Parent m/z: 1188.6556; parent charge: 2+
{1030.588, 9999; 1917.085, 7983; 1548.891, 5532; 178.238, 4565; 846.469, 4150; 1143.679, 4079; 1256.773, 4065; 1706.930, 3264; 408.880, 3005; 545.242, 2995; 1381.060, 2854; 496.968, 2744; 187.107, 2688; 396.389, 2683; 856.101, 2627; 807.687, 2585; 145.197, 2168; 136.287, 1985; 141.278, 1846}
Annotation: y(10) = 1030.59, y(18) = 1917.09, y(14) = 1548.89, y(8) = 846.47, y(11) = 1143.68, y(12) = 1256.77, y(16) = 1706.93, b(2) = 187.11
Peptide candidates:
1. SVVSSPLSAEYLLALLALGTTDR (high)
Modifications: none; Theoretical neutral mass: 2375.2948 Da; Precursor error: +0.8 ppm; Intensity explained: 58%; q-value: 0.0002; From protein: Antichymotrypsin-2-like isoform X1 (LOC113492637, A0A7E5VCJ0); Protein positions: 67-89; Precursor neutral mass: 2375.297 Da; Residues whose order the peaks leave open: S1-V2, V3-S5, P6-L7, S8-A9, E10-Y11, A14-L15, L16-R23

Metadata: Species listed for the study: Spodoptera frugiperda and Trichoplusia ni. Conditions of this sample: strain: High Five; material: cells; extract: tryptic peptides, high pH reversed-phase prefractionated; method: MaxQuant Andromeda peak list, HCD FTMS. Digestion was done with trypsin. Note that fragments of known charge are reported as if singly charged.